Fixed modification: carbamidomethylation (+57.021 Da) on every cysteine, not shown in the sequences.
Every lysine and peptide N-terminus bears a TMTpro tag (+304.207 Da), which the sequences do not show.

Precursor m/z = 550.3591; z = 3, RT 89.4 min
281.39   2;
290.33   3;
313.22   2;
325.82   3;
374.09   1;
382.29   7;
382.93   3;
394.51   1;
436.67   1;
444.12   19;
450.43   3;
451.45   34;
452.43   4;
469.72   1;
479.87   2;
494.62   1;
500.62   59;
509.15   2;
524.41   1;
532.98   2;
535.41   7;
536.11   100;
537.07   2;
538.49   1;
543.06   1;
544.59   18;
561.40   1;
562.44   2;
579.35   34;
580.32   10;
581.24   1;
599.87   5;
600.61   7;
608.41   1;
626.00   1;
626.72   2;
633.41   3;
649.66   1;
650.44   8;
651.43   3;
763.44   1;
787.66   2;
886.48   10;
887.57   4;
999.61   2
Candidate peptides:
1) VVNLGVLAQK, very high
Modified residues: only the fixed ones | Calculated mass: 1648.0533 Da | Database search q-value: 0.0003 | Source protein: WD repeat-containing protein 36 (WDR36, Q8NI36) | Taxon: Homo sapiens | Residues the ladder does not order: V1-V6
Peak labels:
281.39   2 "?";
290.33   3 "y2^2";
313.22   2 "?";
325.82   3 "y3^2";
374.09   1 "?";
382.29   7 "y4^2";
382.93   3 "?";
394.51   1 "?";
436.67   1 "?";
444.12   19 "b6^2";
450.43   3 "?";
451.45   34 "y1";
452.43   4 "y1 isotope";
469.72   1 "?";
479.87   2 "?";
494.62   1 "?";
500.62   59 "b7^2";
509.15   2 "?";
524.41   1 "?";
532.98   2 "?";
535.41   7 "?";
536.11   100 "b8^2";
537.07   2 "?";
538.49   1 "?";
543.06   1 "?";
544.59   18 "prec-H2O^3";
561.40   1 "?";
562.44   2 "y2-NH3";
579.35   34 "y2";
580.32   10 "y2 isotope";
581.24   1 "?";
599.87   5 "b9^2";
600.61   7 "?";
608.41   1 "?";
626.00   1 "?";
626.72   2 "?";
633.41   3 "y3-NH3";
649.66   1 "?";
650.44   8 "y3";
651.43   3 "y3 isotope";
763.44   1 "?";
787.66   2 "?";
886.48   10 "b6";
887.57   4 "b6 isotope";
999.61   2 "?"

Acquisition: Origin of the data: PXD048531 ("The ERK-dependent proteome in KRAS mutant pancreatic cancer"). The sample was sourced from Homo sapiens. Sample details: material: cultured cells; health: pancreatic ductal adenocarcinoma (KRAS mutant); extract: total peptides (global proteome); multiplexed conditions: SCH772984 1 uM vs vehicle (DMSO), 1 h and 24 h; fraction: 8. The protease used was trypsin. Instrument = Orbitrap Fusion Lumos; fragmentation = CID. Low-resolution MS/MS; allow 0.5 m/z on fragment masses.